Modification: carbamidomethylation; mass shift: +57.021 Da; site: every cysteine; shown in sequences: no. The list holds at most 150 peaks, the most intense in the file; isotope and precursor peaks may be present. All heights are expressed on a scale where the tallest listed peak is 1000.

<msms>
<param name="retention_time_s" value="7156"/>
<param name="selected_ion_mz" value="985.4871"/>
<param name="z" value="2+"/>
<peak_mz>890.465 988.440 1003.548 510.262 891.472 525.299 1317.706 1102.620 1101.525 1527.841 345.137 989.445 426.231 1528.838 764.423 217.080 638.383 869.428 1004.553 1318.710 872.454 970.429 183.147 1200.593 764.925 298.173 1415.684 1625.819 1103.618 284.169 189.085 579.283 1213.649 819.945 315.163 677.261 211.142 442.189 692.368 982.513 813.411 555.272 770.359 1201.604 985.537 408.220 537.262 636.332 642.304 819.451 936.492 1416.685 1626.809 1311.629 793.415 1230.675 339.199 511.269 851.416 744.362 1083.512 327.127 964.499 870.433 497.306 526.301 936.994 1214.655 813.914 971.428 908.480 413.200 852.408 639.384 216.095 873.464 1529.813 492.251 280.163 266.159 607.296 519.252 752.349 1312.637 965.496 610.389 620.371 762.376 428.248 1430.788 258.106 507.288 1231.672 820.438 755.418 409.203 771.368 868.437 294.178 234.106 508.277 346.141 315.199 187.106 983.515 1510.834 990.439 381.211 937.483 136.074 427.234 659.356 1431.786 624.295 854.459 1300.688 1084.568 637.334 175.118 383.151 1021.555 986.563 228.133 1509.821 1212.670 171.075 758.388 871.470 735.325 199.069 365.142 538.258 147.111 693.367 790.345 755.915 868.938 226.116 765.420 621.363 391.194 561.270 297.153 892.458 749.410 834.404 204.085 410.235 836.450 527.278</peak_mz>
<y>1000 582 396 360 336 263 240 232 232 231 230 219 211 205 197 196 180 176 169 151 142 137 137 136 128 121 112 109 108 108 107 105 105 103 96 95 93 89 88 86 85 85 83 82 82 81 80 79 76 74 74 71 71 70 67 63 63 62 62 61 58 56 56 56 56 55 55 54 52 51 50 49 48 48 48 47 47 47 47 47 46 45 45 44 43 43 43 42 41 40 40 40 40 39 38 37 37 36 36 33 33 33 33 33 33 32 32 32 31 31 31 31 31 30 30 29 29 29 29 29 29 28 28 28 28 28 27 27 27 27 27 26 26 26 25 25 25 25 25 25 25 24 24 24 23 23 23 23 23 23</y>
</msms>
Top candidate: SEQPLSQVLPTLS[Phospho]PEHK
ID confidence: near certain
Calculated monoisotopic mass: 1968.9558 Da | Error: +2.0 ppm | Matched intensity: 81% | Observed mass: 1968.960 Da
Ion assignments: 147.11 = y1 | 183.15 = int. PL-CO | 189.09 = a2 | 199.07 = b2-H2O | 211.14 = int. PL | 216.10 = int. SQ | 217.08 = b2 | 226.12 = int. QP | 228.13 = int. QV | 258.11 = int. EQ | 266.16 = y2-H2O | 280.16 = int. PLS-H2O | 284.17 = y2 | 297.15 = int. SQV-H2O | 298.17 = int. PLS | 315.16 = int. SQV | 327.13 = b3-H2O | 339.20 = int. QPL | 345.14 = b3 | 346.14 = b3 isotope | 426.23 = int. QPLS | 427.23 = int. QPLS isotope | 428.25 = int. LSQV | 442.19 = b4 | 492.25 = y4-H2O | 510.26 = y4 | 511.27 = y4 isotope | 525.30 = int. PLSQV | 526.30 = int. PLSQV isotope | 527.28 = a5 | 537.26 = b5-H2O | 555.27 = b5 | 579.28 = y5-H3PO4 | 624.30 = b6-H2O | 638.38 = int. PLSQVL | 639.38 = int. PLSQVL isotope | 642.30 = b6 | 659.36 = y12-H3PO4++ | 677.26 = y5 | 692.37 = y6-H3PO4 | 693.37 = y6-H3PO4 isotope | 752.35 = b7-H2O | 764.42 = y14-H3PO4++ | 764.93 = y14-H3PO4++ isotope | 765.42 = y14-H3PO4++ 2nd isotope | 770.36 = b7 | 771.37 = b7 isotope | 790.35 = y6 | 793.42 = y7-H3PO4 | 813.41 = y14++ | 813.91 = y14++ isotope | 851.42 = b8-H2O | 852.41 = b8-NH3 | 868.44 = y15-H2O++ | 868.94 = y15-H2O++ isotope | 869.43 = b8 | 870.43 = b8 isotope | 890.47 = y8-H3PO4 | 891.47 = y8-H3PO4 isotope | 936.49 = parent-H3PO4++ | 936.99 = parent-H3PO4++ isotope | 964.50 = b9-H2O | 965.50 = b9-H2O isotope | 970.43 = y8-H2O | 971.43 = y8-H2O isotope | 982.51 = b9 | 983.52 = b9 isotope | 988.44 = y8 | 989.45 = y8 isotope | 1003.55 = y9-H3PO4 | 1004.55 = y9-H3PO4 isotope | 1083.51 = y9-H2O | 1101.53 = y9 | 1102.62 = y10-H3PO4 | 1103.62 = y10-H3PO4 isotope | 1200.59 = y10 | 1201.60 = y10 isotope | 1230.68 = y11-H3PO4 | 1231.67 = y11-H3PO4 isotope | 1311.63 = y11-NH3 | 1312.64 = y11-NH3 isotope | 1317.71 = y12-H3PO4 | 1318.71 = y12-H3PO4 isotope | 1415.68 = y12 | 1416.69 = y12 isotope | 1430.79 = y13-H3PO4 | 1431.79 = y13-H3PO4 isotope | 1527.84 = y14-H3PO4 | 1528.84 = y14-H3PO4 isotope | 1625.82 = y14 | 1626.81 = y14 isotope

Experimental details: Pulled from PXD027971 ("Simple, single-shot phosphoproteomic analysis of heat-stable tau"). Organisms in this study: Macaca mulatta and Rattus norvegicus. Proteins were proteolysed with trypsin. Note that the instrument was Q Exactive.